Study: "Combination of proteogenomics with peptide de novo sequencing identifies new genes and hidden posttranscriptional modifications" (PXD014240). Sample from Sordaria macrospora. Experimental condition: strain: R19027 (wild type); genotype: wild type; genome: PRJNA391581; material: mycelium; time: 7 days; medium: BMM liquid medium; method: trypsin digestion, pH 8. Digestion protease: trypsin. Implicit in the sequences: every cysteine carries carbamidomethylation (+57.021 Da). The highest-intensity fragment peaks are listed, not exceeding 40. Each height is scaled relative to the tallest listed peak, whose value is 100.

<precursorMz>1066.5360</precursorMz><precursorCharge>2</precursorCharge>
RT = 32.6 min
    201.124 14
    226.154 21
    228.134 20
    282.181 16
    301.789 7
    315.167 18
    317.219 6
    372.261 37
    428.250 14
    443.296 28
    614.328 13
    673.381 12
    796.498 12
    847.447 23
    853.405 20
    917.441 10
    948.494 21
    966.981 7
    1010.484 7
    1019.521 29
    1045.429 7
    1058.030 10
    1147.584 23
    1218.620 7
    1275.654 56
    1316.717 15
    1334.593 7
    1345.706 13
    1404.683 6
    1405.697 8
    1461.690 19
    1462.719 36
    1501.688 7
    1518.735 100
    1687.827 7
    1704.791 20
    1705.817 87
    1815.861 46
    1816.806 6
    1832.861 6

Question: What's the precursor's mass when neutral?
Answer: With 1.00728 as the proton mass, (m/z − 1.00728) × 2 = 2131.057 Da.

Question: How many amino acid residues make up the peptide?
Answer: Its length is 21 residues.

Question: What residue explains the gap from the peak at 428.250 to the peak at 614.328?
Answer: A residue mass of 186.079, that of tryptophan (W), matches the observed gap of 186.078.

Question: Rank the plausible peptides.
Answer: ISVQWGGEGAQATSSTEAPKK, probability 99%

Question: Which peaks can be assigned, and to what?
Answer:
1518.735 y16+
1275.654 y13+
1815.861 y18-NH3+
372.261 y3+
1019.521 y10+
443.296 y4+
847.447 y8+
1147.584 y11+
948.494 y9+
226.154 int(PK)
228.134 int(VQ)
1704.791 y17+
1461.690 y15+
282.181 b3-H2O+
428.250 b4+
201.124 b2+
614.328 b5+
673.381 y6+
1058.030 precursor-NH3++
1405.697 y14+ 13C
1218.620 y12+
1501.688 y16-NH3+
1404.683 y14+
1832.861 y18+

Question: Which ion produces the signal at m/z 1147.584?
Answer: The ion y11+ accounts for m/z 1147.584: the last 11 residues (QATSSTEAPKK), charge 1+.

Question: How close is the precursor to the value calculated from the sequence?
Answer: The mass error is +1.4 ppm, as the calculated m/z is 1066.5346.

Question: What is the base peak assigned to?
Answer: The m/z 1518.735 peak is y16+, meaning the last 16 residues (GGEGAQATSSTEAPKK), charge 1+.

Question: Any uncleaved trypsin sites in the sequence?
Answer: The sequence shows 1: after K20.